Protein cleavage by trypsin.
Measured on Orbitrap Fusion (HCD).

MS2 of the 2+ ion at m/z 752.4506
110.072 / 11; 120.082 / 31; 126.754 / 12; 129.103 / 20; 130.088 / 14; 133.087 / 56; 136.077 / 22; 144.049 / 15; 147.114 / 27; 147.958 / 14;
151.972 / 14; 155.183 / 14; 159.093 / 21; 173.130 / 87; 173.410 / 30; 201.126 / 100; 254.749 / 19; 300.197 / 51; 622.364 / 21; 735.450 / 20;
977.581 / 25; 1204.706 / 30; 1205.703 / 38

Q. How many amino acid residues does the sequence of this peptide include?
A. A total of 13 residues.

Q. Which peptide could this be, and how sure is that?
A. TVVVQELINTFIK
Estimated confidence: confident
Not ruled out: none found

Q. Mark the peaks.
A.
  201.126 b2
  173.130 a2
  300.197 b3
  1205.703 y10 13C
  120.082 imm. F
  1204.706 y10
  147.114 y1
  977.581 y8
  622.364 y5
  129.103 y1-18
  735.450 y6
  130.088 y1-17

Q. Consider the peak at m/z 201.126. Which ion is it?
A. The identity of the m/z 201.126 peak is b2: the first 2 residues (TV), charge 1+.

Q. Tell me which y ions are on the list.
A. y1, y5, y6, y8 and y10.

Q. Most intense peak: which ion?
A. The peak at m/z 201.126 comes from b2, that is, the first 2 residues (TV), charge 1+.